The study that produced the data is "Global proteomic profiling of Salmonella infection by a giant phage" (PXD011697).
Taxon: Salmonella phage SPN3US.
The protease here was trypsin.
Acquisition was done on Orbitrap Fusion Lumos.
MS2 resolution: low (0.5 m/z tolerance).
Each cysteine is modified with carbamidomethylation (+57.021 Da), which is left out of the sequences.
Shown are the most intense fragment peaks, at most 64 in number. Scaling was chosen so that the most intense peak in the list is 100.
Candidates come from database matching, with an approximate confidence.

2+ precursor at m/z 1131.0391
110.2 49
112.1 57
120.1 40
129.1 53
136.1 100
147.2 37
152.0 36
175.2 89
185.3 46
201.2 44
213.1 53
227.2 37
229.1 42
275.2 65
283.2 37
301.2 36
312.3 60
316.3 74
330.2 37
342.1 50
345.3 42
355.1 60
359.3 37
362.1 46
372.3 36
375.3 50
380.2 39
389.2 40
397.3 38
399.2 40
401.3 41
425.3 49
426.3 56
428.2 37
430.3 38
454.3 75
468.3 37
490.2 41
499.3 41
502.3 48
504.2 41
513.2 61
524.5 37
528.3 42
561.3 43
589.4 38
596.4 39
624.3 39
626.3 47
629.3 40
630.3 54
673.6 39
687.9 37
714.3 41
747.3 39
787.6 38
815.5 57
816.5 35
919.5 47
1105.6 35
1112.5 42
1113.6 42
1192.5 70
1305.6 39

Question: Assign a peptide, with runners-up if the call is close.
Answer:
#1 ESYFNPAFLSADTASVADLSR (high, 99%)

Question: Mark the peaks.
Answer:
- 136.1: imm(Y)
- 175.2: y1
- 1192.5: y12
- 375.3: y3
- 919.5: y9
- 362.1: b3-18
- 561.3: y5
- 490.2: y4
- 120.1: imm(F)
- 380.2: b3
- 747.3: y7
- 1305.6: y13
- 1105.6: y11

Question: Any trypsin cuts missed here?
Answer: Zero.